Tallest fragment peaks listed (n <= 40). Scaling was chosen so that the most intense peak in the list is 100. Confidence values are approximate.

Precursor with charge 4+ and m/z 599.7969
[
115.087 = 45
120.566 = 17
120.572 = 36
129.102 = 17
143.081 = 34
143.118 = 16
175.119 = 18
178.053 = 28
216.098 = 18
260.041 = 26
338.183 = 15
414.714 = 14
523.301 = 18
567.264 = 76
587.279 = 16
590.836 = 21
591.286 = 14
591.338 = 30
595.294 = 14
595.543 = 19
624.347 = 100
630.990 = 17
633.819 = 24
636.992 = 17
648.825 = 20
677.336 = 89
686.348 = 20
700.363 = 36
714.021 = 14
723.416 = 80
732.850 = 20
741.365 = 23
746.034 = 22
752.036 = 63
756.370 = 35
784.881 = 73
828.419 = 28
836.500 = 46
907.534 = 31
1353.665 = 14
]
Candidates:
- AANSKDIQSQSDDEALVTK[Carbamidomethyl]YR: very likely, 90%
Modified residues: carbamidomethylation on K19; Molecular formula: C99H162N30O39; Precursor error: -1.3 ppm; Explained intensity: 67%; Bonds covered: 15 of 20; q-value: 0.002; Organism: Caenorhabditis elegans; Observed mass: 2395.158 Da; Order taken from the database: S4-D6, D12-E14
Identified fragments: 175.119 -> y1, 338.183 -> y2, 523.301 -> y3, 624.347 -> y4, 723.416 -> y5, 836.500 -> y6, 907.534 -> y7, 633.819 -> y10 2+, 1353.665 -> y11, 677.336 -> y11 2+, 741.365 -> y12 2+, 784.881 -> y13 2+, 714.021 -> y18 3+, 752.036 -> y19 3+, 143.081 -> b2, 587.279 -> b6, 700.363 -> b7, 828.419 -> b8, 414.714 -> b8 2+, 732.850 -> y12-NH3 2+, 115.087 -> a2, 595.294 -> p-H2O 4+, 595.543 -> p-NH3 4+, 216.098 -> internal QS

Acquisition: The analysed material came from Caenorhabditis elegans. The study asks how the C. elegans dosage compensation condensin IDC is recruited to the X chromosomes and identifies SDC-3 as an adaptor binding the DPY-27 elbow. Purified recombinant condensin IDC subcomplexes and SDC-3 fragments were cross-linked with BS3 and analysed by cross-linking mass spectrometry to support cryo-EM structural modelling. Sample conditions: treatment: BS3 cross-linking; dose: 0.5 mM BS3; extract: in-gel trypsin digest of cross-linked bands. Enzyme used for proteolysis: trypsin. MS used: Orbitrap Ascend.